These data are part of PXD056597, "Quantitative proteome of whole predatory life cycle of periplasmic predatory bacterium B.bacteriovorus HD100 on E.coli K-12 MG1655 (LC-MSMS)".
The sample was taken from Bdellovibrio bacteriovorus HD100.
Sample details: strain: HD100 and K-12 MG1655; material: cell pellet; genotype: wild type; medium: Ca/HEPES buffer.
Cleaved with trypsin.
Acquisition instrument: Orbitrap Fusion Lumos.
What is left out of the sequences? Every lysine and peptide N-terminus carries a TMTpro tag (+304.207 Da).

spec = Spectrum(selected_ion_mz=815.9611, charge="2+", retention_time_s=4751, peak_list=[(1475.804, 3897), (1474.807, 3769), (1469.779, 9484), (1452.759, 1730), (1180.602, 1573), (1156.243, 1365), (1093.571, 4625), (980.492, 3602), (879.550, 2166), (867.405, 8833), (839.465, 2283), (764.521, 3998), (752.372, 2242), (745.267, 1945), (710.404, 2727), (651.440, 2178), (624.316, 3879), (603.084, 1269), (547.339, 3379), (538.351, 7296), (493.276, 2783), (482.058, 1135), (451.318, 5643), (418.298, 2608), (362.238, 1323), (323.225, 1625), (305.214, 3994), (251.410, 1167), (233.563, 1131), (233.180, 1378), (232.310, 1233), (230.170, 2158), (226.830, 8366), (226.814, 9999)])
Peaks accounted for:
* 305.214 = whole tag
* 362.238 = b1
* 451.318 = y1
* 493.276 = b2
* 538.351 = y2
* 624.316 = b3
* 651.440 = y3
* 752.372 = b4
* 764.521 = y4
* 867.405 = b5
* 879.550 = y5
* 980.492 = b6
* 1093.571 = b7
* 1180.602 = b8
Best hit: GMMQDLLSK
Posterior probability: 0.99
Modified residues: only the fixed ones | Formula: C58[13C]14H125N13[15N]4O20S2 | Calculated mass: 1629.9079 Da | Error: -0.2 ppm | Matched intensity: 46% | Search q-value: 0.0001 | Protein's organism: Bdellovibrio bacteriovorus | Residues the ladder does not order: none